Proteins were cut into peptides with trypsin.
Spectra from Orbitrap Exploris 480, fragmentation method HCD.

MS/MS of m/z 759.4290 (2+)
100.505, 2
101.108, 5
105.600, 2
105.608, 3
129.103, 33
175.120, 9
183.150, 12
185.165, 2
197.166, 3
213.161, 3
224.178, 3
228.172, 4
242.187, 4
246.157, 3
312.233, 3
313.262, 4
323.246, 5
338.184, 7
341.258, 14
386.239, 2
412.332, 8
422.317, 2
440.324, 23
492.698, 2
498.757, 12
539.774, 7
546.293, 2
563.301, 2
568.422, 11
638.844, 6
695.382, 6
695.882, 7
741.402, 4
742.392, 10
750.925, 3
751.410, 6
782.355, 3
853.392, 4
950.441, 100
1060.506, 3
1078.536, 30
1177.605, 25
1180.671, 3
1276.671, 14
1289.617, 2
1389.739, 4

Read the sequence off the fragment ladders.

Given a precursor m/z of 759.4290 and a charge of 2+, the neutral mass equals 1516.843 Da.

Start at 19.018 (water plus a proton) and follow the y series from the C-terminus:
y1 175.120: +156.102 = R
y2 338.184: +163.064 = Y
y? 782.355: +444.171 = an unread stretch
y? 853.392: +71.037 = A
y? 950.441: +97.049 = P
y? 1078.536: +128.095 = K
y? 1177.605: +99.069 = V
y? 1276.671: +99.066 = V
y? 1389.739: +113.068 = L/I
Remainder from the last y ion to MH+: 128.11 = K

b ladder (N-terminus first), start = proton (1.007):
b2 242.187: +241.180 = maybe K + L/I; order not shown
b3 341.258: +99.071 = V
b4 440.324: +99.066 = V
b5 568.422: +128.098 = K
b? 1180.671: +612.249 = an unread stretch
From the last b ion up to MH+ less water: 319.17 = maybe R + Y; order not shown

Combined: KLVVKPA(444.171 Da)YR. These steps give only the mass of each gap. Read L as L or I.

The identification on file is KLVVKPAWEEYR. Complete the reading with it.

- WEE: calculated 444.164, observed 444.171
Calculated mass 1516.840 Da; observed 1516.843 Da.

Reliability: confident, 99%
Fragment assignments:
| m/z | ion |
|---|---|
| 175.120 | y1+ |
| 338.184 | y2+ |
| 782.355 | y5+ |
| 853.392 | y6+ |
| 950.441 | y7+ |
| 1078.536 | y8+ |
| 539.774 | y8++ |
| 1177.605 | y9+ |
| 1276.671 | y10+ |
| 638.844 | y10++ |
| 1389.739 | y11+ |
| 695.382 | y11++ |
| 242.187 | b2+ |
| 341.258 | b3+ |
| 440.324 | b4+ |
| 568.422 | b5+ |
| 1180.671 | b10+ |
| 224.178 | b2-H2O+ |
| 323.246 | b3-H2O+ |
| 422.317 | b4-H2O+ |
| 101.108 | a1+ |
| 313.262 | a3+ |
| 412.332 | a4+ |
| 750.925 | parent-NH3++ |
| 185.165 | internal-LV-CO |
| 213.161 | internal-LV |
| 228.172 | internal-VK |
| 695.882 | y11++ isotope |